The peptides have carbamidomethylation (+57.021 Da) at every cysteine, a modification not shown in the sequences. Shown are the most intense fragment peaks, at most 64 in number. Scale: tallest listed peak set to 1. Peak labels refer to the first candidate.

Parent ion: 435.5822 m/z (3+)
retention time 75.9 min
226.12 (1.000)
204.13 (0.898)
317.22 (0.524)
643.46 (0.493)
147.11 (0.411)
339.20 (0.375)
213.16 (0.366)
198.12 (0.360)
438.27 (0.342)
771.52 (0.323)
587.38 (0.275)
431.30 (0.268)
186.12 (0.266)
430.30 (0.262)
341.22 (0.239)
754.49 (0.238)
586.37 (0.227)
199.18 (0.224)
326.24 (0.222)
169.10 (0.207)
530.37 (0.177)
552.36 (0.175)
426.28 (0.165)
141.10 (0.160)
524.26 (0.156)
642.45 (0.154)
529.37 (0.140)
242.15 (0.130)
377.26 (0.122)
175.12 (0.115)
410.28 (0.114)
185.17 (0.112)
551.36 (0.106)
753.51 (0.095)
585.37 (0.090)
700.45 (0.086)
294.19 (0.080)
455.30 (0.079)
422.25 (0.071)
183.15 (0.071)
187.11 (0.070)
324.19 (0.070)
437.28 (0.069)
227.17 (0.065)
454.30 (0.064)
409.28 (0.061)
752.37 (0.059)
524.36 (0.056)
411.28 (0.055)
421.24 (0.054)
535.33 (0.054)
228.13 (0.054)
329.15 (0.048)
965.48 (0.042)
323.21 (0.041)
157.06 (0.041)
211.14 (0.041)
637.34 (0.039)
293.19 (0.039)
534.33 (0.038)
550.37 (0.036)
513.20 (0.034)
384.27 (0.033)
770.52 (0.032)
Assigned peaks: 175.12 y1 +R | 524.26 y4 +PHD | 637.34 y5 +I | 752.37 y6 +D | 965.48 y9 +GGV | 227.17 b2 +LI | 454.30 b5 +LGG | 199.18 a2
Leading candidate: LILGGVDIPHDR
Est. probability: 0.90
Mods: none | Calculated monoisotopic mass: 1303.7248 Da | Mass error: -0.0 ppm | Share of listed intensity explained: 7% | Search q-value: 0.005 | Species: Cupriavidus metallidurans | Observed mass: 1303.725 Da

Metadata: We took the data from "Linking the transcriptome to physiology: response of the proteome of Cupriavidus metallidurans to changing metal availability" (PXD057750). The origin of the sample is Cupriavidus metallidurans CH34. The sample: medium: Tris-buffered mineral salt medium with sodium gluconate. The protease used was trypsin. The instrument was Orbitrap Exploris 480, and the fragmentation method was HCD.